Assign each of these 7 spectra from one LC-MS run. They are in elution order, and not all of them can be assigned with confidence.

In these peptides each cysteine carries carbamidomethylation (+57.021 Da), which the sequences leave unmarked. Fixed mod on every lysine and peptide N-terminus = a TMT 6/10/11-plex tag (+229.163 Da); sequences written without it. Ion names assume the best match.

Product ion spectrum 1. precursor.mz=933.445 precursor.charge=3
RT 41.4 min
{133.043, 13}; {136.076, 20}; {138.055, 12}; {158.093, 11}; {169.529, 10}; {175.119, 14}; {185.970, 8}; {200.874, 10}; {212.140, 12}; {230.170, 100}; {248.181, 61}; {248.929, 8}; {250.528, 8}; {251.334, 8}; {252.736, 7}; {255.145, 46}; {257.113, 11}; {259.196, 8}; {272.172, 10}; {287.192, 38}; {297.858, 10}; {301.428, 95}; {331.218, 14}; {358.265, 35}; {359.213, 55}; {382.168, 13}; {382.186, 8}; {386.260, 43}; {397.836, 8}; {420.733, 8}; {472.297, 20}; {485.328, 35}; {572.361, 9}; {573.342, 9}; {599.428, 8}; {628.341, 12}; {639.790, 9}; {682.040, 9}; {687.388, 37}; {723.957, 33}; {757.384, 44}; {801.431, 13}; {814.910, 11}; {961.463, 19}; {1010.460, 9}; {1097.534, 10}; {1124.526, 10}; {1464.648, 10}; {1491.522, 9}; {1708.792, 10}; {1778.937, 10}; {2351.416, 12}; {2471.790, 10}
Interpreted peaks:
133.043  imm(C(cam))
136.076  imm(Y)
158.093  y1-17
175.119  y1
230.170  cleaved tag
255.145  y2-17
259.196  a1
272.172  y2
287.192  b1
358.265  a2
386.260  b2
485.328  b3
572.361  b4
628.341  y6
687.388  b5
757.384  y7
801.431  b6
961.463  b7
1124.526  b8
Interpretation: GVVSDNCYPFSGREQN[Deamidated]EASPTPR as its M+1 isotope
P(correct): 0.75
Next best: GVVSDNCYPFSGREQNEASPTPR as its M+2 isotope (prob. 0.10)
The 1 Da shift has two readings: isotope or deamidation.

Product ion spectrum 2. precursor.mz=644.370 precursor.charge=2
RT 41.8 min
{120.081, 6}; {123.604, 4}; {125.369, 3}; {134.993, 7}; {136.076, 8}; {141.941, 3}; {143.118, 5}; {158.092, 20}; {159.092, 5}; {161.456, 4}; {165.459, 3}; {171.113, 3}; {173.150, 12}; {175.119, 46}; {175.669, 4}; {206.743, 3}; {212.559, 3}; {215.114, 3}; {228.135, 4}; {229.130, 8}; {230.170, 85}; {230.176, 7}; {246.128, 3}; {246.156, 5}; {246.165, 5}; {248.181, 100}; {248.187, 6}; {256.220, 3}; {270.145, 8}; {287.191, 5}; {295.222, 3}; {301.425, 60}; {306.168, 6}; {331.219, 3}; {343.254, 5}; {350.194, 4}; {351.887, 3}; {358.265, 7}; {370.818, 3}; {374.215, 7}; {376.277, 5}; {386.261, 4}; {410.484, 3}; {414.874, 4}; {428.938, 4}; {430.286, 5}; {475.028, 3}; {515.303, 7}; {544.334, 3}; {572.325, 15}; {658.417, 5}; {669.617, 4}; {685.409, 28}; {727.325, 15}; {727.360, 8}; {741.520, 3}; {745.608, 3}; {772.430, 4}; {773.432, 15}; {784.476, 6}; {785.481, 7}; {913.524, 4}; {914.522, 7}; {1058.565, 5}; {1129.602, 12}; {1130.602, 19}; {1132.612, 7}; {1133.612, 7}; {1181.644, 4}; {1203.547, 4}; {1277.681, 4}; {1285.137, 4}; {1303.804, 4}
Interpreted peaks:
158.092  y1-17
175.119  y1
229.130  y2-17
230.170  cleaved tag
246.156  y2
287.191  b1
358.265  a2
374.215  y3
386.261  b2
515.303  b3
572.325  b4
685.409  b5
772.430  y7
773.432  y7 iso1
784.476  b6
785.481  b6 iso1
913.524  b7
914.522  b7 iso1
Interpretation: GVEGLVEQAR as its M+1 isotope
P(correct): 0.99
Next best: -

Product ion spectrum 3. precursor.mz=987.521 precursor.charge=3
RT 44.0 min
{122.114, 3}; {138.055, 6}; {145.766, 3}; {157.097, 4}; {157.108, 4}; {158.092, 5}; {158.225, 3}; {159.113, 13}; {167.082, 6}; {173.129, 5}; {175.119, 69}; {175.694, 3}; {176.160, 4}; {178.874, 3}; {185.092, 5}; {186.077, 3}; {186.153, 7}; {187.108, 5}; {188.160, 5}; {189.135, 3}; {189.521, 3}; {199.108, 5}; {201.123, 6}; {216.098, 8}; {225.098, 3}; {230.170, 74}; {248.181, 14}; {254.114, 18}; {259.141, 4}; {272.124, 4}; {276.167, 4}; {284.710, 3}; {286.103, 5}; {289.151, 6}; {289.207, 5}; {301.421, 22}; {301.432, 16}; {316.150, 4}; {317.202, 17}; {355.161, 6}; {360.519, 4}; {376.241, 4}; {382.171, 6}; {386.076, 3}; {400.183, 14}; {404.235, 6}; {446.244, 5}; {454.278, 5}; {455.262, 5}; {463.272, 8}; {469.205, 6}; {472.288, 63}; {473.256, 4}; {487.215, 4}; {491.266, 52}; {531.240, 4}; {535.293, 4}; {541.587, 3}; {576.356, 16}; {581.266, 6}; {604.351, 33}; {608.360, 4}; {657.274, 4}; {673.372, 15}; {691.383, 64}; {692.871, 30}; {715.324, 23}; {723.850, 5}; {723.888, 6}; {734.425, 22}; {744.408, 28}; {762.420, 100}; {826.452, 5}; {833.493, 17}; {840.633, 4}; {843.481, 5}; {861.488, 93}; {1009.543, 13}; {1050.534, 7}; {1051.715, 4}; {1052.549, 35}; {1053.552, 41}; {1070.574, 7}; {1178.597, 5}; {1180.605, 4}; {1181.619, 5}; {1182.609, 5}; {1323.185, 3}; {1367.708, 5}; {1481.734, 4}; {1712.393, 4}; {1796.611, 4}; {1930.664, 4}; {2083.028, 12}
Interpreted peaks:
157.097  int PS-28
157.108  y1-18
158.092  y1-17
159.113  int SV-28
167.082  int PS-18
173.129  int SI-28
175.119  y1
185.092  int PS
187.108  int SV
201.123  int SI
216.098  int SQ
230.170  cleaved tag
254.114  int PSS-18
259.141  y2-17
272.124  int PSS
276.167  y2
289.207  a1
316.150  int SLD
317.202  b1
355.161  int QPE
376.241  a2
400.183  int PSSQ
404.235  b2
454.278  y4-18
455.262  y4-17
463.272  a3
472.288  y4
473.256  b3-18
487.215  int PSSQS
491.266  b3
535.293  y9^2
576.356  a4
604.351  b4
673.372  b5-18
691.383  b5
734.425  a6
744.408  b6-18
762.420  b6
826.452  y7-17
833.493  a7
843.481  y7
861.488  b7
1052.549  y9-17
1053.552  y9-17 iso1
1180.605  y10-17
1481.734  y13-17
Interpretation: SSSISAVPSSQSLDSVQPEQSRPVTR as its M+2 isotope
P(correct): 0.85
Next best: -

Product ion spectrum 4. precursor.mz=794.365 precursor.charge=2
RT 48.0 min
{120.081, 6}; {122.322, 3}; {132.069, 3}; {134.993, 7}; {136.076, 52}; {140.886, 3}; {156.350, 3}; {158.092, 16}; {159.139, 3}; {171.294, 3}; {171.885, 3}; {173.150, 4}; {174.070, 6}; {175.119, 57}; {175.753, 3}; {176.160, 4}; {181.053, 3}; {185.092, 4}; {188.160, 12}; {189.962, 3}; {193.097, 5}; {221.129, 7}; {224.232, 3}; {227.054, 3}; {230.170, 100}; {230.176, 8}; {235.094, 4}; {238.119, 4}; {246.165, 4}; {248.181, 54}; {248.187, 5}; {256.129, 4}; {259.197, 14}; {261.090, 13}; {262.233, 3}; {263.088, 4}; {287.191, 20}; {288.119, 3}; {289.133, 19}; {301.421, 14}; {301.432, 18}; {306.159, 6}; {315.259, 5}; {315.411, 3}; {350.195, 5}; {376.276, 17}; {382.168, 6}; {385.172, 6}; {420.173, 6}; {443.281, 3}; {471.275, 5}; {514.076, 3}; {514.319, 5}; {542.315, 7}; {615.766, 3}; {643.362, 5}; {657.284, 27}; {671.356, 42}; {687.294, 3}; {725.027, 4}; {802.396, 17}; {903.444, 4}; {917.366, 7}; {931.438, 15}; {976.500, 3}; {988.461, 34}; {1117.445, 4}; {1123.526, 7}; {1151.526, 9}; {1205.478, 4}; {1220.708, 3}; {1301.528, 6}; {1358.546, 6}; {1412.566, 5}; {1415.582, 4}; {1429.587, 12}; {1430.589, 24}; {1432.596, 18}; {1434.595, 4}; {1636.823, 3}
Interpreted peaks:
136.076  imm(Y)
158.092  y1-17
175.119  y1
185.092  int PS
230.170  cleaved tag
235.094  int MM-28
238.119  int PSA-18
256.129  int PSA
259.197  a1
261.090  int EM
263.088  int MM
287.191  b1
288.119  int SAE
289.133  y2-17
306.159  y2
385.172  int PSAE
420.173  y3-17
443.281  a3
471.275  b3
514.319  a4
542.315  b4
643.362  a5
657.284  y5
671.356  b5
802.396  b6
903.444  a7
917.366  y7
931.438  b7
988.461  b8
1117.445  y9
1123.526  a9
1151.526  b9
1301.528  y11
Interpretation: GPSAEMQ[Deamidated]GYMMR
P(correct): 0.99
Next best: -

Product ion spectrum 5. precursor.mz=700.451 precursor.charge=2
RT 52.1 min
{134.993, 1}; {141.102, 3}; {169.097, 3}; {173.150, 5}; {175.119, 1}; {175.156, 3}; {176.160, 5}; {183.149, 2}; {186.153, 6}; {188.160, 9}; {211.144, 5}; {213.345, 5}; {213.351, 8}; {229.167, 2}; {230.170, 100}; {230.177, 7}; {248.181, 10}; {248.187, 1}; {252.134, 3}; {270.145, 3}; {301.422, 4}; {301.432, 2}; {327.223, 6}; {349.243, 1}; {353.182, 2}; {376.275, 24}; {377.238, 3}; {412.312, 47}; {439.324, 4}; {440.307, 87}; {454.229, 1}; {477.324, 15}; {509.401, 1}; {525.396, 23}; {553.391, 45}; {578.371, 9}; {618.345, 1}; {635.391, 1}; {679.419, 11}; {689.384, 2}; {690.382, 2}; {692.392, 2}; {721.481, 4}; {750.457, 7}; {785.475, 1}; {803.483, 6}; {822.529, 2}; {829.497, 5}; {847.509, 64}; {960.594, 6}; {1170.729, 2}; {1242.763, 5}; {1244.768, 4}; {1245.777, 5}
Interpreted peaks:
141.102  int PA-28
169.097  int PA
183.149  int LP-28
211.144  int LP
230.170  cleaved tag
252.134  int PAT-18
270.145  int PAT
327.223  b1
376.275  y1
412.312  a2
440.307  b2
477.324  y2
525.396  a3
553.391  b3
578.371  y3
679.419  y4
721.481  b5
750.457  y5
822.529  b6
829.497  y6-18
847.509  y6
960.594  y7
Interpretation: PLLPATTTK
P(correct): 0.99
Next best: -

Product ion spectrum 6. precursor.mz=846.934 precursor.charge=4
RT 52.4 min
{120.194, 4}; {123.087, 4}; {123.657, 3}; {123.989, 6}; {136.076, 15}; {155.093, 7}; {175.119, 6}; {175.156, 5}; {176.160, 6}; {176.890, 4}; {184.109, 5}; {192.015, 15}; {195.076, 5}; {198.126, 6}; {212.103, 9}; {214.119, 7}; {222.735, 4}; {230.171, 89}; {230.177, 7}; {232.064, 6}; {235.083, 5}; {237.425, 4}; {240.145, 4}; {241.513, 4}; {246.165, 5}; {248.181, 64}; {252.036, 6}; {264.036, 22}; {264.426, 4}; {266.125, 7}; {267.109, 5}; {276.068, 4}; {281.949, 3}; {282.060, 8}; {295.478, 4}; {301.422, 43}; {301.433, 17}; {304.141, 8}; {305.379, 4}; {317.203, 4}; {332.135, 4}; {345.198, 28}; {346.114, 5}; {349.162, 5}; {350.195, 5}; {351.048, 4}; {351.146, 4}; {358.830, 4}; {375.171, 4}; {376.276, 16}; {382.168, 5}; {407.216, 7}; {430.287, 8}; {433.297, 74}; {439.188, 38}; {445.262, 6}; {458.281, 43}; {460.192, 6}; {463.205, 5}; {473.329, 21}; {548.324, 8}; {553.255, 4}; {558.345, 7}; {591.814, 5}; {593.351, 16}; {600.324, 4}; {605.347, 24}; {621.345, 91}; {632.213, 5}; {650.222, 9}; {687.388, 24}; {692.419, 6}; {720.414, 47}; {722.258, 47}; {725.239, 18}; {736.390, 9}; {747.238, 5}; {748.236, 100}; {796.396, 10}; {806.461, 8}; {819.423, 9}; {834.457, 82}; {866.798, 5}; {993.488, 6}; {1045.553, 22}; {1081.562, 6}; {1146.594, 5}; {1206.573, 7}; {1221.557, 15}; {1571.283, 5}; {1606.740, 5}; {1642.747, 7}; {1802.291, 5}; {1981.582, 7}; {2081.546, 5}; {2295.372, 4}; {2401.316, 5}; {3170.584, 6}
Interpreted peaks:
136.076  imm(Y)
230.171  cleaved tag
317.203  a1
345.198  b1
349.162  int PNH
376.276  y1
430.287  a2
433.297  y2
458.281  b2
463.205  int NPNH
548.324  y3
591.814  b8^2
593.351  a3
605.347  y4
621.345  b3
692.419  a4
720.414  b4
736.390  y5
806.461  a5
834.457  b5
993.488  y7
1045.553  b7
1081.562  b17-17^2
Interpretation: DLYVNPNHQATLGQERLPDQEMGDGK as its M+1 isotope
P(correct): 0.95
Next best: -

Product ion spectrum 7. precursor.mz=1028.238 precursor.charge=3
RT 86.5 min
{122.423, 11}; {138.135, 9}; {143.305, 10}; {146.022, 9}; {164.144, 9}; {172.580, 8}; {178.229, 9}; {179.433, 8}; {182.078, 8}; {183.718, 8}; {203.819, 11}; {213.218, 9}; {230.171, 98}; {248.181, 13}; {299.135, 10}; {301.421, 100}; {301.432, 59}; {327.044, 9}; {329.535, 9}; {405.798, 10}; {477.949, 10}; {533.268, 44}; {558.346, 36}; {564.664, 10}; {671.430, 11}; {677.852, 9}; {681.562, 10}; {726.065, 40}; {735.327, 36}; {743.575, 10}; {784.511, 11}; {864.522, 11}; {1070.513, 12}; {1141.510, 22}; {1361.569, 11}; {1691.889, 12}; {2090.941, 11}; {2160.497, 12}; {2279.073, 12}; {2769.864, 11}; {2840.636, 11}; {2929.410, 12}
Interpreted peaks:
230.171  cleaved tag
299.135  int PSN
533.268  y5
558.346  b3
671.430  b4
735.327  y7
784.511  b5
1141.510  y11
Interpretation: SLQLLKPSNLSSLTPPPDSDSSPSR as its M+1 isotope
P(correct): 0.80
Next best: SLQLLKPSN[Deamidated]LSSLTPPPDSDSSPSR (prob. 0.10)
The 1 Da shift has two readings: isotope or deamidation.

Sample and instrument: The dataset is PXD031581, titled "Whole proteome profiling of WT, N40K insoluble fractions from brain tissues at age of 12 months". The sample was sourced from Mus musculus. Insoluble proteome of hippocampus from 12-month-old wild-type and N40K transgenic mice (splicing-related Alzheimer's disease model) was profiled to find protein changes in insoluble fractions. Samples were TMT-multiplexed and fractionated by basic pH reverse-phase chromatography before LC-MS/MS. Digestion was done with trypsin. The peptide ions were fragmented by HCD; the mass spectrometer was Q Exactive HF.